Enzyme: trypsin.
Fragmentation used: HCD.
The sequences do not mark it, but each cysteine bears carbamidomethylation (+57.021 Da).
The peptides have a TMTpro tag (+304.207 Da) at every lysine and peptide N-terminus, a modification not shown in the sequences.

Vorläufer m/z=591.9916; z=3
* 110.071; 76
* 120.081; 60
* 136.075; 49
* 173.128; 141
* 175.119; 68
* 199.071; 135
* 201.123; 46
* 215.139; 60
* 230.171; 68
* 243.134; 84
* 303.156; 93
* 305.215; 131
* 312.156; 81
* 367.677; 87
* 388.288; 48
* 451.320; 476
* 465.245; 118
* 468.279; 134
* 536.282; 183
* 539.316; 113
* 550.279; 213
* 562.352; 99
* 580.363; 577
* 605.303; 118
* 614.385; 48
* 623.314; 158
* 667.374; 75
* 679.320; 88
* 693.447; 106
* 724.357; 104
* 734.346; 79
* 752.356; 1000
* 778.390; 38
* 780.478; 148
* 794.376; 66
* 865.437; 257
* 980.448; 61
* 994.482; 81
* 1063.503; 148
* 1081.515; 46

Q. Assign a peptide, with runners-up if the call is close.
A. CASELESLEK, 0.99

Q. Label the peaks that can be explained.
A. 752.356 [b4], 580.363 [y2], 451.320 [y1], 865.437 [b5], 536.282 [b2], 623.314 [b3], 1063.503 [b7-H2O], 780.478 [y4], 173.128 [int(SL-CO)], 305.215 [intact tag], 465.245 [b1], 605.303 [b3-H2O], 693.447 [y3], 724.357 [a4], 562.352 [y2-H2O], 243.134 [int(EL)], 994.482 [b6], 734.346 [b4-H2O], 215.139 [int(EL-CO)], 1081.515 [b7], 201.123 [int(SL)]

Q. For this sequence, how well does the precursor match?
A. The calculated m/z equals 591.9898; accordingly, the error equals +3.1 ppm.

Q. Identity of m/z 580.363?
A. The peak at m/z 580.363 is the ion y2, which here means the last 2 residues (EK), charge 1+.